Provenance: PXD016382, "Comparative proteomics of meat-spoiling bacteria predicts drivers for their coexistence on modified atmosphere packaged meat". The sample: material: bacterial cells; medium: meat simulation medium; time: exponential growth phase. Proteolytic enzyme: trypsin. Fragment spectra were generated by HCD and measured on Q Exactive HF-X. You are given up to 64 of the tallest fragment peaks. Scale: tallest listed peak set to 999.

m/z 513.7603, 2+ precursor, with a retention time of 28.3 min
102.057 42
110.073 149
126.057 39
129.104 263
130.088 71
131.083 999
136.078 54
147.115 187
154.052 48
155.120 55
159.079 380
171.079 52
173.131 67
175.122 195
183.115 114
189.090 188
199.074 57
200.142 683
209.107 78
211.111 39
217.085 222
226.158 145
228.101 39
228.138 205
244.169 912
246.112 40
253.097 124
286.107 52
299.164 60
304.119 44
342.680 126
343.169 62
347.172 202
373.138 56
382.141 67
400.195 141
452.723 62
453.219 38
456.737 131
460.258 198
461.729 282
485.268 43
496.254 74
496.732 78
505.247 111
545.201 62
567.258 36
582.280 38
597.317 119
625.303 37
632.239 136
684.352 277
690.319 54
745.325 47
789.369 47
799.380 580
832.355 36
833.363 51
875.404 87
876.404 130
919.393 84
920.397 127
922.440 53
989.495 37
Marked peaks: y1 at 175.122, y3 at 347.172, y4 at 460.258, y5 at 597.317, y5^2+ at 299.164, y6 at 684.352, y6^2+ at 342.680, y7 at 799.380, y7^2+ at 400.195, y8^2+ at 456.737, b2 at 228.138, b3 at 343.169, b5 at 567.258, b2-17 at 211.111, a2 at 200.142, precursor-17^2+ at 505.247, int LDSH at 453.219, imm H at 110.073
Call: NLDSHLGDR
Match confidence: 99%
Mods: none
Formula: C41H67N15O16
Calculated mass: 1025.4890 Da
Intensity explained: 36%
Cleavages seen: 7 of 8
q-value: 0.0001
Source protein: ABC transporter permease (BTBSAS_60025, A0A1D2KTF5)
Protein's organism: Brochothrix thermosphacta
Measured neutral mass: 1025.506 Da
Stretches of unproven order: G7-D8